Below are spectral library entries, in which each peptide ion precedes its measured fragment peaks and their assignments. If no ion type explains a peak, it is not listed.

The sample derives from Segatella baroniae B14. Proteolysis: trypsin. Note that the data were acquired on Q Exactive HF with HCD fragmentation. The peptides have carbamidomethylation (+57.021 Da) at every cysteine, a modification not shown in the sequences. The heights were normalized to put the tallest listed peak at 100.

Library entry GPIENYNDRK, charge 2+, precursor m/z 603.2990
84.081 (6) imm(K-NH3)
86.097 (26) imm(L/I)
127.087 (60) a2+
129.103 (5) y1-H2O+
147.113 (5) y1+
155.082 (100) b2+
183.149 (14) internal PI-CO
211.144 (4) internal PI
240.171 (22) a3+
250.155 (9) b3-H2O+
268.166 (19) b3+
303.214 (24) y2+
340.188 (5) internal PIE
369.213 (6) a4+
397.208 (9) b4+
418.240 (5) y3+
460.715 (6) y7-H2O++
469.721 (7) y7++
526.263 (4) y8++
532.285 (16) y4+
566.282 (4) y9-NH3++
574.789 (19) y9++
594.296 (6) precursor-H2O++
594.788 (16) precursor-NH3++
695.348 (26) y5+
792.359 (11) y6-NH3+
809.391 (60) y6+
903.393 (4) b8+
920.423 (11) y7-H2O+
921.412 (16) y7-NH3+
938.434 (76) y7+
1034.492 (3) y8-NH3+
1051.518 (30) y8+
Confidence: 99%

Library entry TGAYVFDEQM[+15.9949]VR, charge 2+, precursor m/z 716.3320
131.081 (7) a2+
136.076 (67) imm(Y)
159.076 (47) b2+
175.119 (14) y1+
207.112 (10) internal AY-CO
230.113 (79) b3+
235.108 (8) internal AY
235.144 (20) internal YV-CO
263.139 (8) internal YV
292.129 (9) internal GAY
365.181 (36) a4+
375.165 (7) b4-H2O+
391.198 (16) internal GAYV
393.176 (31) b4+
464.252 (11) a5+
492.246 (10) b5+
549.281 (12) y4+
614.325 (18) y5-CH4SO+
678.324 (23) y5+
729.352 (23) y6-CH4SO+
793.350 (35) y6+
876.420 (89) y7-CH4SO+
940.418 (100) y7+
975.488 (43) y8-CH4SO+
1039.486 (40) y8+
1138.552 (14) y9-CH4SO+
1202.549 (11) y9+
Confidence: 99%